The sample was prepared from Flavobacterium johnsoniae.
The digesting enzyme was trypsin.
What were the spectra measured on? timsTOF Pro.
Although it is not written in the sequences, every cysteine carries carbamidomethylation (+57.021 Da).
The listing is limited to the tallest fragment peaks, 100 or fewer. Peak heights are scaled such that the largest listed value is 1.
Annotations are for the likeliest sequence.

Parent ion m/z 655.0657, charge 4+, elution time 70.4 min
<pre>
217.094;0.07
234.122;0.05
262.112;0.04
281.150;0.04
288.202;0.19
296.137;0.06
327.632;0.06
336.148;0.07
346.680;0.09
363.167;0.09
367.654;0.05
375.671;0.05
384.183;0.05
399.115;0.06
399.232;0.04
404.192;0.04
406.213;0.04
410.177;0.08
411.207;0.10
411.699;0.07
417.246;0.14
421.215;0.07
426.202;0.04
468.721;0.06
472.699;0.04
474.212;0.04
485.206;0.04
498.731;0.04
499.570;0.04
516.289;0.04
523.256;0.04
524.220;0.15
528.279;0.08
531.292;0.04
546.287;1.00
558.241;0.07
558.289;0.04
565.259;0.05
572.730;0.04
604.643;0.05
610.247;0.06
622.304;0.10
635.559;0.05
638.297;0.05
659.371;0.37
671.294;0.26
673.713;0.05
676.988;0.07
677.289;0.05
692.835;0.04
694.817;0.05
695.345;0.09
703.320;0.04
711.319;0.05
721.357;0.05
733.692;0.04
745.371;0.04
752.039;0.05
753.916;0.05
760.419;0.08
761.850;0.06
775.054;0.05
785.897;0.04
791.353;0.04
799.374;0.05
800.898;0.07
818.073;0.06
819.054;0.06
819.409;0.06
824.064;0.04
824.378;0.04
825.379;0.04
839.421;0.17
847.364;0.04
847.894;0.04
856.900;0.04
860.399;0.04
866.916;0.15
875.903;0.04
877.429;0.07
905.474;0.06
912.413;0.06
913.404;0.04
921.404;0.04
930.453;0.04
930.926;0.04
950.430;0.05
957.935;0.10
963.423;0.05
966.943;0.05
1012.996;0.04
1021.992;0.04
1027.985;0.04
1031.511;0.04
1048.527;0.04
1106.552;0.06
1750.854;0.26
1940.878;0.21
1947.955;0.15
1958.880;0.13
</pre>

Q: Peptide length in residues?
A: Residues: 24.

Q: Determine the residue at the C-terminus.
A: Arginine, R.

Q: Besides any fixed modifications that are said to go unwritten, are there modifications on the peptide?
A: No, there is none to report.

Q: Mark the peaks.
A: a_2 at 234.122, y_2 at 288.202, internal TGH at 296.137, b_6-NH3++ at 327.632, b_6++ at 336.148, b_3 at 363.167, b_7-H2O++ at 375.671, y_3-H2O at 399.232, internal NTGH at 410.177, y_3 at 417.246, y_4-H2O at 528.279, y_4 at 546.287, internal PVDFV at 558.289, b_10++ at 565.259, y_5 at 659.371, b_6 at 671.294, y_13++ at 695.345, y_6 at 760.419, y_23+++ at 824.064, y_16-H2O++ at 866.916, y_19-H2O++ at 1021.992, b_20-NH3++ at 1027.985, y_10-NH3 at 1031.511, y_10 at 1048.527, y_16 at 1750.854, b_19-H2O at 1940.878, b_19 at 1958.880

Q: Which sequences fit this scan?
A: FNTGHNPVDFVFHGGSGSTLEEIR (near certain)